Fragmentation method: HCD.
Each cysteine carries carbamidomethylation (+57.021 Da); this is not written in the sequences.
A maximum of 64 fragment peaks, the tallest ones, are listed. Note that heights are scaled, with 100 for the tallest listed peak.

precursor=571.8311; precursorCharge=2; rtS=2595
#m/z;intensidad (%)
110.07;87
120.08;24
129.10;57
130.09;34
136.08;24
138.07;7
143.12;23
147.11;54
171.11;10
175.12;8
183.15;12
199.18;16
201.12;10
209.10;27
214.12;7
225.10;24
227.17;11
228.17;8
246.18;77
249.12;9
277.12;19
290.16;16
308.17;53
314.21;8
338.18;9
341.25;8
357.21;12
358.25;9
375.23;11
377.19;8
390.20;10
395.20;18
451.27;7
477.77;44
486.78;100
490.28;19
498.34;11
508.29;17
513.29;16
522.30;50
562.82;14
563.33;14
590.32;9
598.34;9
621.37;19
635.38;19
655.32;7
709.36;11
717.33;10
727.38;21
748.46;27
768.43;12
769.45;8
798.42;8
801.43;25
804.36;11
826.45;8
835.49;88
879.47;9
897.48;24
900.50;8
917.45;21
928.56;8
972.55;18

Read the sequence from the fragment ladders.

Precursor record: m/z 571.8311 | charge 2+ | neutral mass 1141.648 Da.

With water plus a proton (19.018) as the starting point, the y ladder from the C-terminus reads:
y1 147.11: +128.09 = K
y2 246.18: +99.07 = V
y3 375.23: +129.05 = E
y4 522.30: +147.07 = F
y5 635.38: +113.08 = L/I
y6 748.46: +113.08 = L/I
y7 835.49: +87.03 = S
y8 972.55: +137.06 = H
From the end of the y ladder to the whole peptide (MH+): 170.10 = a gap, perhaps A + V, or G + L/I

b series read N-terminus first; origin at a proton (1.007):
b2 171.11: +170.10 = a gap, perhaps A + V, or G + L/I
b3 308.17: +137.06 = H
b4 395.20: +87.03 = S
b5 508.29: +113.09 = L/I
b6 621.37: +113.08 = L/I
b7 768.43: +147.06 = F
b8 897.48: +129.05 = E
Spacing between the final b ion and MH+ minus water: 227.16 = a gap, perhaps K + V

Together the steps give [170.10 Da]HSLLFEVK, with each open stretch written as its mass. Each L may be isoleucine.

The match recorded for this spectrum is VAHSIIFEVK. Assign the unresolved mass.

170.10 Da is VA, whose residues add up to 170.106.
Calculated mass 1141.650 Da; observed 1141.648 Da.

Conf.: 99%
Fragment matches: 147.11 y1 | 246.18 y2 | 375.23 y3 | 522.30 y4 | 635.38 y5 | 748.46 y6 | 835.49 y7 | 972.55 y8 | 486.78 y8^2 | 171.11 b2 | 308.17 b3 | 395.20 b4 | 508.29 b5 | 621.37 b6 | 768.43 b7 | 897.48 b8 | 129.10 y1-18 | 130.09 y1-17 | 228.17 y2-18 | 357.21 y3-18 | 477.77 y8-18^2 | 513.29 y9-18^2 | 290.16 b3-18 | 377.19 b4-18 | 490.28 b5-18 | 879.47 b8-18 | 143.12 a2 | 562.82 p-18^2 | 199.18 internal II-28 | 201.12 internal SI | 209.10 internal AH | 225.10 internal HS | 227.17 internal II | 249.12 internal FE-28 | 277.12 internal FE | 314.21 internal SII | 338.18 internal HSI | 390.20 internal IFE | 451.27 internal HSII | 110.07 H immonium | 120.08 F immonium | 563.33 p-18^2 13C